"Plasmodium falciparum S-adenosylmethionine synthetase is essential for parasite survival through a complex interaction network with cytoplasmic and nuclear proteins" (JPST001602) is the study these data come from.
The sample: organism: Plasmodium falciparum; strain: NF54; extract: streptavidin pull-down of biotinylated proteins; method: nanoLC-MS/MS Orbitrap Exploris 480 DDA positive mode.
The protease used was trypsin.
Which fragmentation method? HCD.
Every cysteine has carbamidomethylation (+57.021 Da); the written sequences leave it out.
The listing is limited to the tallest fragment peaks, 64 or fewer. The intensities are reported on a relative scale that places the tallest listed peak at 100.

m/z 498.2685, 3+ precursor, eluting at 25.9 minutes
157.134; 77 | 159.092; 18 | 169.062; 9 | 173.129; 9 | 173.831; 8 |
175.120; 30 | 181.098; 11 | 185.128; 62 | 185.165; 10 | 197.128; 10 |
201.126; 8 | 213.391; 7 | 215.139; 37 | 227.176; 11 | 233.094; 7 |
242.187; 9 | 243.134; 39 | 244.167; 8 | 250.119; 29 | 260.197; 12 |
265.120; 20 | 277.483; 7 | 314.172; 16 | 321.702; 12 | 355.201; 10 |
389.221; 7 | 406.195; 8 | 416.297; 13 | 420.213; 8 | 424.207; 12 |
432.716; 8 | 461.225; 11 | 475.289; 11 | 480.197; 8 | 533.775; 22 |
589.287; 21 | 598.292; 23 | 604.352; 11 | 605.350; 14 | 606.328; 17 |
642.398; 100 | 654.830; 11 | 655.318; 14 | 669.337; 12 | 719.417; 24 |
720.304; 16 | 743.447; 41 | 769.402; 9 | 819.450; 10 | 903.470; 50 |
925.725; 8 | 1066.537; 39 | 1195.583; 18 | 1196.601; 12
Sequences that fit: {"LAIEYCTPEIKR": "confident"}
Mods: only the fixed ones
Elemental formula: C66H109N17O20S
Explained intensity: 61%
Backbone bonds with an ion: 8 of 11
Observed mass: 1491.784 Da
Order taken from the database: L1-A2, P8-E9, I10-K11
Peaks accounted for:
157.134: a2
175.120: y1
185.128: b2
215.139: IE-28 internal
242.187: IK internal
243.134: IE internal
314.172: AIE internal
321.702: y5(2+)
406.195: IEY internal
416.297: y3
533.775: y8(2+)
589.287: y9-18(2+)
598.292: y9(2+)
642.398: y5
654.830: y10(2+)
743.447: y6
903.470: y7
1066.537: y8
1195.583: y9